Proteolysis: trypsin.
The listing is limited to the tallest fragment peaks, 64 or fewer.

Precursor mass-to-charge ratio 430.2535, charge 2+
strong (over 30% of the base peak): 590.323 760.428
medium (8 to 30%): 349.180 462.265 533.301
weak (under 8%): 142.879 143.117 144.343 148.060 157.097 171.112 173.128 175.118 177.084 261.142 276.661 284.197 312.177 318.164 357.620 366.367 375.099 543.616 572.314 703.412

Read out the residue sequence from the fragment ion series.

The 2+ precursor at m/z 430.2535 corresponds to a neutral mass of 858.492 Da.

y ions in order from the C-terminus, measured from water plus a proton (19.018):
y1 175.118: +156.100 = R
y3 349.180: +174.062 = a gap (could be A + C, or S + S, in either order)
y4 462.265: +113.085 = L/I
y5 533.301: +71.036 = A
y6 590.323: +57.022 = G
y7 703.412: +113.089 = L/I
y8 760.428: +57.016 = G
Whole peptide (MH+) minus the last y ion: 99.07 = V

These singly charged ions give only part of the sequence: VGLGAL[174.062]R. Mass does not tell L from I, so L stands for either.

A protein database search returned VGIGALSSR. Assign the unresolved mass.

- SS: calculated 174.064, observed 174.062
Its calculated mass is 858.492 Da, and the precursor gives 858.492.

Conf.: near certain, 99%
Ions assigned: 175.118 (y1), 349.180 (y3), 462.265 (y4), 533.301 (y5), 590.323 (y6), 703.412 (y7), 760.428 (y8), 157.097 (b2), 572.314 (y6-H2O), 143.117 (internal GI-CO), 171.112 (internal GI)